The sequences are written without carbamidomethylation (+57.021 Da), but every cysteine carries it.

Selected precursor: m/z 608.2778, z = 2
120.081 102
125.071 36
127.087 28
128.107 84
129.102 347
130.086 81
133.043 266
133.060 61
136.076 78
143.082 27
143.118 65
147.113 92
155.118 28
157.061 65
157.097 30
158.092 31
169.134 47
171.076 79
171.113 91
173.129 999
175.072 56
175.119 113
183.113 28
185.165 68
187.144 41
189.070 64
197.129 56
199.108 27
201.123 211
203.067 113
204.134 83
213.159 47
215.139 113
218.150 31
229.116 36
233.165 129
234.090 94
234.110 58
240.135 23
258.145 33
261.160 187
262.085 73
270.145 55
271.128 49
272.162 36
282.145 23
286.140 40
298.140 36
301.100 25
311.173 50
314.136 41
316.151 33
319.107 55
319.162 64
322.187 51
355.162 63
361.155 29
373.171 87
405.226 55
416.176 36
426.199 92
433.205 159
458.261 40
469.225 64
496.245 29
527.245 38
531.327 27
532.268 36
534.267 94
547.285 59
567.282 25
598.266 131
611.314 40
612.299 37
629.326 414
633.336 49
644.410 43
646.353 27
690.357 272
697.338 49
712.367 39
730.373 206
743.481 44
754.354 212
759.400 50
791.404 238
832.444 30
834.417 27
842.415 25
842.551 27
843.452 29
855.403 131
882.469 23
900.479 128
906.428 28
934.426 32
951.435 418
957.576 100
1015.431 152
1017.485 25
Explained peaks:
175.119  y1 +R
322.187  y2 +F
469.225  y3 +M[+15.9949]
598.266  y4 +E
697.338  y5 +V
754.354  y6 +G
855.403  y7 +T
1015.431  y8 +C
201.123  b2 +TV
361.155  b3 +C
158.092  y1-NH3
405.226  y3-CH4SO
534.267  y4-CH4SO
633.336  y5-CH4SO
690.357  y6-CH4SO
791.404  y7-CH4SO
951.435  y8-CH4SO
183.113  b2-H2O
173.129  a2
240.135  int(TGV-H2O)
258.145  int(TGV)
286.140  int(GVE)
319.107  int(CTG)
120.081  immonium F
133.043  immonium C(cam)
Peptide call: TVCTGVEM[+15.9949]FR (confidence 0.99)
Theoretical neutral mass: 1214.5424 Da
Error: -1.1 ppm
Share of listed intensity explained: 44%
Backbone bonds with an ion: 8 of 9
Measured neutral mass: 1214.541 Da
Residues whose order the peaks leave open: T1-V2

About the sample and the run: Sample conditions: organism: Clostridium kluyveri-dominated enrichment culture; material: cell pellet; medium: mineral medium. The protein sample was treated with trypsin for digestion. MS instrument: Q Exactive | fragmentation: HCD.